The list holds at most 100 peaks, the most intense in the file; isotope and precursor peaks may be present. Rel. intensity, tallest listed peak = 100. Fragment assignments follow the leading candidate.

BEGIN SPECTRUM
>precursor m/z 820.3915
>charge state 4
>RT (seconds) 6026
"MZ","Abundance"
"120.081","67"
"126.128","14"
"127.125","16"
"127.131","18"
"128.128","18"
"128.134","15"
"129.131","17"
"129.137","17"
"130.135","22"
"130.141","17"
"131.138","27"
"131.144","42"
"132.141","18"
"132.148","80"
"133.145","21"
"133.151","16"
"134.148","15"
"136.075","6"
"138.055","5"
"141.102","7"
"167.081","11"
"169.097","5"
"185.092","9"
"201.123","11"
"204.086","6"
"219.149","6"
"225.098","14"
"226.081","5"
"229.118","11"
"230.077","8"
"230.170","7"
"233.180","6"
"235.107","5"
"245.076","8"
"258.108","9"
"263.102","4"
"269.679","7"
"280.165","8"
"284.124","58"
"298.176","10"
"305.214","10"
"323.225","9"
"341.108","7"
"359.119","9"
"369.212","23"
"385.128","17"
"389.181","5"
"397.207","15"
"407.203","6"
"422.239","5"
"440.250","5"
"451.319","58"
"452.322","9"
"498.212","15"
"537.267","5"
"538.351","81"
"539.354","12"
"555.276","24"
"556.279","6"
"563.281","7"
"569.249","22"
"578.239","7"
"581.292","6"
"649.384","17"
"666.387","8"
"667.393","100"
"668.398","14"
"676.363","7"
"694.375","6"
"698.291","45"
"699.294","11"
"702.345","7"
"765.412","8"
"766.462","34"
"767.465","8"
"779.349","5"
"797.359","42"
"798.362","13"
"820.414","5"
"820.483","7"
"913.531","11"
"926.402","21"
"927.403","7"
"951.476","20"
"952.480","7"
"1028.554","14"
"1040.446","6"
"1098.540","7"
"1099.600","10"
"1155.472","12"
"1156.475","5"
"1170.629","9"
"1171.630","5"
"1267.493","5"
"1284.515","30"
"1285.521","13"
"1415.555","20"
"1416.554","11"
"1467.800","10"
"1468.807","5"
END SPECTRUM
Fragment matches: imm(F) at 120.081, tag reporter at 126.128, tag reporter at 127.125, tag reporter at 127.131, tag reporter at 128.128, tag reporter at 128.134, tag reporter at 129.131, tag reporter at 129.137, tag reporter at 130.135, tag reporter at 130.141, tag reporter at 131.138, tag reporter at 131.144, tag reporter at 132.141, tag reporter at 132.148, tag reporter at 133.145, tag reporter at 133.151, tag reporter at 134.148, int(PA-CO) at 141.102, int(PS-H2O) at 167.081, int(PA) at 169.097, int(PS) at 185.092, int(SL) at 201.123, b2 at 225.098, int(EV) at 229.118, int(ND) at 230.077, int(DF-CO) at 235.107, int(DE) at 245.076, int(AAD) at 258.108, int(DF) at 263.102, y2^2 at 269.679, int(LPS-H2O) at 280.165, int(PAD) at 284.124, int(LPS) at 298.176, whole tag at 305.214, int(END-H2O) at 341.108, int(END) at 359.119, int(PSLA) at 369.212, b3 at 385.128, int(PADL) at 397.207, int(PSLAA) at 440.250, y1 at 451.319, y1 iso1 at 452.322, b4 at 498.212, y2 at 538.351, y2 iso1 at 539.354, int(PSLAAD) at 555.276, int(PSLAAD) iso1 at 556.279, b5 at 569.249, b10^2 at 578.239, int(PADLPS) at 581.292, y3-H2O at 649.384, y3 at 667.393, y3 iso1 at 668.398, b6 at 698.291, b6 iso1 at 699.294, y4 at 766.462, y4 iso1 at 767.465, b7-H2O at 779.349, b7 at 797.359, b7 iso1 at 798.362, y5 at 913.531, b8 at 926.402, b8 iso1 at 927.403, y6 at 1028.554, b9 at 1040.446, y7 at 1099.600, b10 at 1155.472, b10 iso1 at 1156.475, y8 at 1170.629, y8 iso1 at 1171.630, b11-NH3 at 1267.493, b11 at 1284.515, b11 iso1 at 1285.521, b12 at 1415.555, b12 iso1 at 1416.554, y11 at 1467.800, y11 iso1 at 1468.807
Best hit: SHC[+57.0215]IAEVENDEMPADLPSLAADFVESK[+304.2071]
Posterior probability: 0.99
Formula: C134[13C]7H221N33[15N]2O50S2
Explained intensity: 90%
Backbone bonds with an ion: 20 of 26
Species: Homo sapiens
Order not shown by the fragments: S1-H2, P13-L16, P17-L19

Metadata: Species of origin: Homo sapiens. Protein digestion was performed with trypsin. Instrument = Orbitrap Exploris 480; fragmentation = HCD.